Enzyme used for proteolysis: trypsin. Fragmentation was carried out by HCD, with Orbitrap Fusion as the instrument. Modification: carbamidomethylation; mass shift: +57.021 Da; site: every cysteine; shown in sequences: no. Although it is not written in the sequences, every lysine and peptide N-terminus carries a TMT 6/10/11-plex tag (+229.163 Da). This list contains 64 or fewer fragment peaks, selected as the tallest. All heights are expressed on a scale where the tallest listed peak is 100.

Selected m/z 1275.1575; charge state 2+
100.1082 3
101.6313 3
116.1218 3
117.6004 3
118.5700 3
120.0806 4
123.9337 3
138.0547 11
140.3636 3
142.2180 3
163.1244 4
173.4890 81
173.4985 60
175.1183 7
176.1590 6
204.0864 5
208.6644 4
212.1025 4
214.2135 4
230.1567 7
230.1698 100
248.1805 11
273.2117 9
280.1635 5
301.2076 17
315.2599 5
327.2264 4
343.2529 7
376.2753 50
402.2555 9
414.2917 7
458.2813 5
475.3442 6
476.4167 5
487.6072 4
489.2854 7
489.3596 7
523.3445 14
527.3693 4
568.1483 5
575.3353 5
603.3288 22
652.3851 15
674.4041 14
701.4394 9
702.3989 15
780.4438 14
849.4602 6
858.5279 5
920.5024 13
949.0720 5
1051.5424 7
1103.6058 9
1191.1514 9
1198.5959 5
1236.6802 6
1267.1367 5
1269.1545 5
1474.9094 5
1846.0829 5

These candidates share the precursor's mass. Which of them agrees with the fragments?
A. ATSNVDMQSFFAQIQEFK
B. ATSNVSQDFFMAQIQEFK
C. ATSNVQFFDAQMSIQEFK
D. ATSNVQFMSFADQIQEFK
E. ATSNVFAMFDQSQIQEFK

E, i.e. ATSNVFAMFDQSQIQEFK.

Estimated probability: 0.99
Peaks accounted for: 120.0806 = imm F, 230.1698 = tag ion, 273.2117 = a_1, 301.2076 = b_1, 376.2753 = y_1, 402.2555 = b_2, 489.2854 = b_3, 523.3445 = y_2, 575.3353 = a_4, 603.3288 = b_4, 652.3851 = y_3, 674.4041 = a_5, 702.3989 = b_5, 780.4438 = y_4, 849.4602 = b_6, 920.5024 = b_7, 1051.5424 = b_8, 1198.5959 = b_9, 1236.6802 = y_8